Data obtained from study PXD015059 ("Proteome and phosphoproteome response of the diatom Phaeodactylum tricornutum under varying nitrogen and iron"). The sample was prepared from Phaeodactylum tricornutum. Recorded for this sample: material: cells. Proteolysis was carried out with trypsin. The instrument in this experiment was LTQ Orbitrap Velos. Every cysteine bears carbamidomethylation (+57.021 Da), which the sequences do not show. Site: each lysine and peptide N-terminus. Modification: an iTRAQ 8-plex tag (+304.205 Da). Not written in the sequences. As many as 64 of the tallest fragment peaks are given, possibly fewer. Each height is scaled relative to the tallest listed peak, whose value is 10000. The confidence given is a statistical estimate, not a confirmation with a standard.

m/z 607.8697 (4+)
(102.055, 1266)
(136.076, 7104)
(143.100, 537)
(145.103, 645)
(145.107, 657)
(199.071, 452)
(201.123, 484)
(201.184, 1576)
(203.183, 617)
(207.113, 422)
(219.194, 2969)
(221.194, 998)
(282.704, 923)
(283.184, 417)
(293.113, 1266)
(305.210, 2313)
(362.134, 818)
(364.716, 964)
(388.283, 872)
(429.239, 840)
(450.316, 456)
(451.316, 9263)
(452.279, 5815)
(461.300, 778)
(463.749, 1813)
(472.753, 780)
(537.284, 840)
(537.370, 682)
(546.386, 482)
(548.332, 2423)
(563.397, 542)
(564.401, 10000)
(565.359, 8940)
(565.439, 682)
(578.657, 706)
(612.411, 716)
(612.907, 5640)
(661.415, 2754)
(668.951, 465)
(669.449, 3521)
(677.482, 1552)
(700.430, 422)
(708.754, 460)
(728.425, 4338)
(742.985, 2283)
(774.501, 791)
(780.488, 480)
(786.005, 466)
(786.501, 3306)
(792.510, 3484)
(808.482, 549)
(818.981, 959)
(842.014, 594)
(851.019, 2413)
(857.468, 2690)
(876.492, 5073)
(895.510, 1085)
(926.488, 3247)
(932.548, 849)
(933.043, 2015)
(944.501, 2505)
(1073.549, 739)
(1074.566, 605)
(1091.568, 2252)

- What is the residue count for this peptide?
  The peptide has 12 residues.

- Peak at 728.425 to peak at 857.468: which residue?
  Gap: 129.043 | Match: glutamate (E) | Residue mass: 129.043

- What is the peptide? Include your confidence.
  FLYESFLKDLLK
Confidence: 99%
Next best: n/a

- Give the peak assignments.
  102.055,imm. E
136.076,imm. Y
282.704,y2^2+
293.113,int. YE
305.210,intact tag
451.316,y1
452.279,b1
537.370,a2
546.386,y2-H2O
548.332,int. KD
564.401,y2
565.359,b2
612.907,y5^2+
661.415,int. LKD
669.449,y6^2+
677.482,y3
700.430,a3
728.425,b3
742.985,y7^2+
774.501,y4-H2O
780.488,int. SFLK
786.501,y8^2+
792.510,y4
808.482,int. FLKD
818.981,b8^2+
842.014,y9-H2O^2+
851.019,y9^2+
857.468,b4
876.492,b9^2+
926.488,b5-H2O
932.548,y10^2+
933.043,b10^2+
944.501,b5
1073.549,b6-H2O
1091.568,b6